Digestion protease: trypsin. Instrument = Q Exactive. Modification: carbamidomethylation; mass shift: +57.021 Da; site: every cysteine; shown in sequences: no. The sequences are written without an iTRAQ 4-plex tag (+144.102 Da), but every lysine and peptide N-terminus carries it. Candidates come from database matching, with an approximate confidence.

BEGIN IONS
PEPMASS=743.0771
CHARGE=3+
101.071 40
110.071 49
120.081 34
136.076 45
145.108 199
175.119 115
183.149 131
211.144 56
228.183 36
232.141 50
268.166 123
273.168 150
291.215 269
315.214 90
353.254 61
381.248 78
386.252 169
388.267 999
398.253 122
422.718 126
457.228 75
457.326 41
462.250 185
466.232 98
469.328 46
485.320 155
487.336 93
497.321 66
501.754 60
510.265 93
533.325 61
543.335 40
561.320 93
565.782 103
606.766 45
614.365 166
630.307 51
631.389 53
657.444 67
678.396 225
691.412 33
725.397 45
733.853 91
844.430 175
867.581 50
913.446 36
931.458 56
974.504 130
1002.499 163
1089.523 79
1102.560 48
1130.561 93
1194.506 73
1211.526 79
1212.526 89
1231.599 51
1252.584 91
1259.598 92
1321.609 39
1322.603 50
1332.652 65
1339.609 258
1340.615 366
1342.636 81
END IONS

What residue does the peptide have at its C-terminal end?
Lysine, i.e. K.

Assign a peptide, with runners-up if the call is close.
RLEGEDSAQETPIGLVPK (very strong)

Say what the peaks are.
291.215,y1
388.267,y2
487.336,y3
657.444,y5
867.581,y7
543.335,b3
844.430,b6
422.718,b6++
931.458,b7
466.232,b7++
1002.499,b8
501.754,b8++
1130.561,b9
565.782,b9++
1259.598,b10
630.307,b10++
469.328,y3-H2O
913.446,b7-H2O
457.228,b7-H2O++
1342.636,b11-H2O
974.504,a8
1102.560,a9
1231.599,a10
268.166,internal-PIG
381.248,internal-PIGL
101.071,immonium Q
145.108,whole tag

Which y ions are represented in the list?
y1, y2, y3, y5 and y7.

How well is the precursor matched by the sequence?
The expected m/z is 743.0773, making the error -0.2 ppm.

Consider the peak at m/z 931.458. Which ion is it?
The ion observed at m/z 931.458 is b7. It represents the first 7 residues (RLEGEDS), charge 1+.

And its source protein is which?
Phosphoenolpyruvate carboxykinase [GTP], mitochondrial (Pck2, Q8BH04), residues 561 to 578.